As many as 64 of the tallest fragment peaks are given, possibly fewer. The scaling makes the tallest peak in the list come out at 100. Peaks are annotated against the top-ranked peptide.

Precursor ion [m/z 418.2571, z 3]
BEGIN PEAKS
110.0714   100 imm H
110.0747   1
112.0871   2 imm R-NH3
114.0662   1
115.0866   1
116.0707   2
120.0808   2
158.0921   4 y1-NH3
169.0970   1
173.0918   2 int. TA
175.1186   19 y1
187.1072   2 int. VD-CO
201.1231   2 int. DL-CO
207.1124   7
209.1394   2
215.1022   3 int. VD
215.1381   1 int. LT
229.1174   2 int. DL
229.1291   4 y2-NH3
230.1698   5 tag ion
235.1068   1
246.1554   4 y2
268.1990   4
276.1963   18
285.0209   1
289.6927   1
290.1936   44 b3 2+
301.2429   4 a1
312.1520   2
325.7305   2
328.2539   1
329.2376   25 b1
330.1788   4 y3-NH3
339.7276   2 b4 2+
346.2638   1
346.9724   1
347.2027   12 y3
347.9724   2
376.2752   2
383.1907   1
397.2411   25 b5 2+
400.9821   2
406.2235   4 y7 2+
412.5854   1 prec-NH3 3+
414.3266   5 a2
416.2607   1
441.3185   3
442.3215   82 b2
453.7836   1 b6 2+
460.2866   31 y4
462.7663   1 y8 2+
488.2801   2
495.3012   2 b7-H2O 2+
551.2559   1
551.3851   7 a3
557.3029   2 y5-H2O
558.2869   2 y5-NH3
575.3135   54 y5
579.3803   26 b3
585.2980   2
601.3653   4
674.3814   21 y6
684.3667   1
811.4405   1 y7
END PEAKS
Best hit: (+229.16)-VLHVDLTAR (0.99)
Modified residues: a TMT 6/10/11-plex tag on the N-terminus
Backbone bonds with an ion: 8 of 8

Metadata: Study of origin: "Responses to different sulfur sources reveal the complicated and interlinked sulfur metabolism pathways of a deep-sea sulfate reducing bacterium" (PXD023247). organism=Oceanidesulfovibrio marinus. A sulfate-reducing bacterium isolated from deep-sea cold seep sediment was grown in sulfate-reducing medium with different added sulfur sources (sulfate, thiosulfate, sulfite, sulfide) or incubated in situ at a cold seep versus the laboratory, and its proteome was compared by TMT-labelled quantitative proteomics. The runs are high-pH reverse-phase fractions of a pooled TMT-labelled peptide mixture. Experimental condition: run type: fraction series; strain: CS1; material: cells. Cleaved with trypsin. The measurements used Q Exactive Plus as the mass spectrometer and HCD for fragmentation.